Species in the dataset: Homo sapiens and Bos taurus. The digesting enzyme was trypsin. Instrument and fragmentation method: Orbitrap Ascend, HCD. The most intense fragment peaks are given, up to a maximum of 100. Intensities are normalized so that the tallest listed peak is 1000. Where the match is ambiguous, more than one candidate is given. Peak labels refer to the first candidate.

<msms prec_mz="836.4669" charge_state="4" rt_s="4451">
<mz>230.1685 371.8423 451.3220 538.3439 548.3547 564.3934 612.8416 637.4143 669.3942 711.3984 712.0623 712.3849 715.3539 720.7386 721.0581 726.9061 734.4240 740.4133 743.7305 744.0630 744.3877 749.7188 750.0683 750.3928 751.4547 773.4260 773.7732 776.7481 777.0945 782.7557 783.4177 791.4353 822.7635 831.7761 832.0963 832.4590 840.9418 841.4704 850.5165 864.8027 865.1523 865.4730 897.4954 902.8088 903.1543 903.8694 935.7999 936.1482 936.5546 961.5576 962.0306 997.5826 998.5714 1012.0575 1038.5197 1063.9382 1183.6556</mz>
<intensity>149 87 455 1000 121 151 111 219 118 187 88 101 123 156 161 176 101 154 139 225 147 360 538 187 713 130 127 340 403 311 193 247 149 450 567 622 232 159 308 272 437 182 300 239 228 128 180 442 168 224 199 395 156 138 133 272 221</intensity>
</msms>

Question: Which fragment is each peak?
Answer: 451.3220 [y1]; 538.3439 [y2]; 612.8416 [b6++]; 637.4143 [y3]; 669.3942 [b7++]; 711.3984 [y10++]; 720.7386 [b14+++]; 726.9061 [b8++]; 734.4240 [y4-NH3]; 751.4547 [y4]; 782.7557 [b16+++]; 791.4353 [b9++]; 831.7761 [b17+++]; 832.4590 [b10-NH3++]; 850.5165 [y5]; 864.8027 [b18+++]; 897.4954 [b11++]; 902.8088 [b19+++]; 997.5826 [y6]; 1012.0575 [b13++]

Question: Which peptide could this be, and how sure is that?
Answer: [TMTpro]-SGVEK[TMTpro]DLDEVLQTHSVFVNVSK[TMTpro] (confidence 99%)

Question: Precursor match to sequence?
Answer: The m/z should be 836.4736 in theory, so the error is -8.0 ppm.

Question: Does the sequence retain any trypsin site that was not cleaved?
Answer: The number of missed sites is 1: after K5.

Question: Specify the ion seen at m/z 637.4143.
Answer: The signal at m/z 637.4143 is annotated y3: the last 3 residues (VSK), charge 1+.